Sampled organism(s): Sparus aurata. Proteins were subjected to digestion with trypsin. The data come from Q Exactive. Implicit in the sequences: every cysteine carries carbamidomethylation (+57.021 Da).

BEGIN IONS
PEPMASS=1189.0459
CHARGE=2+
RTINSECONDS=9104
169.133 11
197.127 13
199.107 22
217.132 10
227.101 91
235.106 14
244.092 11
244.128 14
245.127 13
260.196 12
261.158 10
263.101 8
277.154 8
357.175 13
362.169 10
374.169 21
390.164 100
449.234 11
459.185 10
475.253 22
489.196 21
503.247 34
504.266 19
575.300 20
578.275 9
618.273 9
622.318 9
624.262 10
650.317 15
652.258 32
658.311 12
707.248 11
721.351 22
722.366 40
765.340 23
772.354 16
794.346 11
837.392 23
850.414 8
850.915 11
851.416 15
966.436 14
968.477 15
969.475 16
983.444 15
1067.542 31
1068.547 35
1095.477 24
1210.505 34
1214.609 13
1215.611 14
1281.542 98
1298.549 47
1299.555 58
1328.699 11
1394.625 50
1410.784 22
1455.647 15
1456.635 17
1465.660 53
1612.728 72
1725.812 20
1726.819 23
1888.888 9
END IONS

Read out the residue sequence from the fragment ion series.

The precursor has m/z 1189.0459 and charge 2+, which gives a neutral mass of 2376.077 Da.

y ions read from the C-terminal end; the starting point is water plus a proton (19.018):
y2 260.196: +241.178 = perhaps K + L/I (order unknown)
y4 504.266: +244.070 = perhaps D + E, or M(+15.99) + P (order unknown)
y5 575.300: +71.034 = A
y6 722.366: +147.066 = F
y7 837.392: +115.026 = D
y8 966.436: +129.044 = E
y9 1095.477: +129.041 = E
y10 1210.505: +115.028 = D
y11 1281.542: +71.037 = A
y12 1394.625: +113.083 = L/I
y13 1465.660: +71.035 = A
y14 1612.728: +147.068 = F
y15 1725.812: +113.084 = L/I
y16 1888.888: +163.076 = Y
Mass difference, last y ion to MH+: 488.20 = an open gap

The b series goes from the N-terminus, and its starting value is a proton (1.007):
b2 263.101: +262.094 = perhaps D + F, or M + M (order unknown)
b4 489.196: +226.095 = perhaps E + P (order unknown)
b5 652.258: +163.062 = Y
b6 765.340: +113.082 = L/I
b8 983.444: +218.104 = perhaps A + F (order unknown)

Reading, N- to C-terminus: [262.094][226.095]YLFALADEEDFA[244.070][241.178] (unresolved stretches are given as masses). L is written for L/I.

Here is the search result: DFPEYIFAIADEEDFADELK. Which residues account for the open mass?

Gap 262.094 -> DF (262.095)
Gap 226.095 -> PE (226.095)
Gap 244.070 -> DE (244.070)
Gap 241.178 -> LK (241.179)
Total: 2376.069 Da calculated, 2376.077 Da from the precursor.

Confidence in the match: 0.99
Interpreted peaks: 390.164 -> internal PEY | 1281.542 -> y11 | 227.101 -> internal PE | 1612.728 -> y14 | 1465.660 -> y13 | 1394.625 -> y12 | 722.366 -> y6 | 1210.505 -> y10 | 503.247 -> internal PEYI | 652.258 -> b5 | 1095.477 -> y9 | 1726.819 -> y15 13C | 837.392 -> y7 | 765.340 -> b6 | 199.107 -> internal PE-CO | 721.351 -> internal PEYIFA | 489.196 -> b4 | 374.169 -> internal FPE | 575.300 -> y5 | 1725.812 -> y15 | 504.266 -> y4 | 983.444 -> b8 | 650.317 -> internal PEYIF | 235.106 -> a2 | 966.436 -> y8 | 245.127 -> internal FP | 260.196 -> y2 | 217.132 -> internal FP-CO | 261.158 -> internal IF | 624.262 -> a5 | 1888.888 -> y16 | 277.154 -> internal YI | 263.101 -> b2